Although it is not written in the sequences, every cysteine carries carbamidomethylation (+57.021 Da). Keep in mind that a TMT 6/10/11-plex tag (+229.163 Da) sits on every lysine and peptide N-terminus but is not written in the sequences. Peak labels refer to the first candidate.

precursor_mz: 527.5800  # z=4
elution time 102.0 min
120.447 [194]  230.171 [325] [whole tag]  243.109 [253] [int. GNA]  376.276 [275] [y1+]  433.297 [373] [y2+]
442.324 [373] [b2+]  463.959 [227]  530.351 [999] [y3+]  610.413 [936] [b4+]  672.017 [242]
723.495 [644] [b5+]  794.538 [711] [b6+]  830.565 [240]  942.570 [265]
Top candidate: VLPALAMGNAVIVVPGK - 90%
Mods: only the fixed ones
Explained intensity: 81%
Backbone bonds with an ion: 7 of 16
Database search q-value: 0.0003
From protein: Aldehyde dehydrogenase 16 family, member A1 (aldh16a1, F1QGP1)
Organism: Danio rerio
Observed mass: 2106.291 Da

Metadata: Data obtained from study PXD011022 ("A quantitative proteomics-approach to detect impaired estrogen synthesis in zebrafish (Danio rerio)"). This one is from Danio rerio. Experimental condition: material: liver; time: 21 days exposure. Proteolytic enzyme: trypsin. Instrument: Q Exactive.